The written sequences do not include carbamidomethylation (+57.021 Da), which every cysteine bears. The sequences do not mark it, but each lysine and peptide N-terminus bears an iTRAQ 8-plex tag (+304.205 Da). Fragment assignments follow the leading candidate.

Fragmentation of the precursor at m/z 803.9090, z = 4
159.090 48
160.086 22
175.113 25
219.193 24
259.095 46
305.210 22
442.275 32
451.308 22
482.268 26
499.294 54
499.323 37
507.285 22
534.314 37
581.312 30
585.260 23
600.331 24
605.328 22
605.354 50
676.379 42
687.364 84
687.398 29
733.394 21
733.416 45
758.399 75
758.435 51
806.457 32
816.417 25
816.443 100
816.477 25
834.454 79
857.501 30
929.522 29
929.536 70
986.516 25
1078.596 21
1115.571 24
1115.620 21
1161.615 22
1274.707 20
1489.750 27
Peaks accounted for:
816.443 → b7-H2O
834.454 → b7
929.536 → b8-H2O
499.294 → y5
605.354 → b4
159.090 → immonium W
733.416 → b6
534.314 → b3
442.275 → y4
857.501 → y9
1489.750 → y15
482.268 → y5-NH3
986.516 → y10
1115.571 → y11
305.210 → tag ion
1161.615 → b10-H2O
1078.596 → b9
1274.707 → b11-H2O
Possible identities: {"AASAAGTIMTLSSWATSSVEEVASTGPGIR": 0.85, "ASAAAGTIMTLSSWATSSVEEVASTGPGIR": 0.05}
Elemental formula: C130[13C]7H226N37[15N]O48S; Calculated monoisotopic mass: 3211.6338 Da; Matched intensity: 50%; Cleavages seen: 11 of 29; Neutral mass: 3211.607 Da; Order not shown by the fragments: A1-S3, A5-G6, I8-M9, T10-A15, T16-V19, V22-T25, P27-R30

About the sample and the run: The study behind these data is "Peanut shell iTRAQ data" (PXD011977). The sample comes from Arachis hypogaea. Sample details: run type: fraction series; material: shell; extract: high-pH reversed-phase peptide fraction; itraq channels: mixed treatment conditions. Proteins were subjected to digestion with trypsin. Acquisition was done on TripleTOF 5600.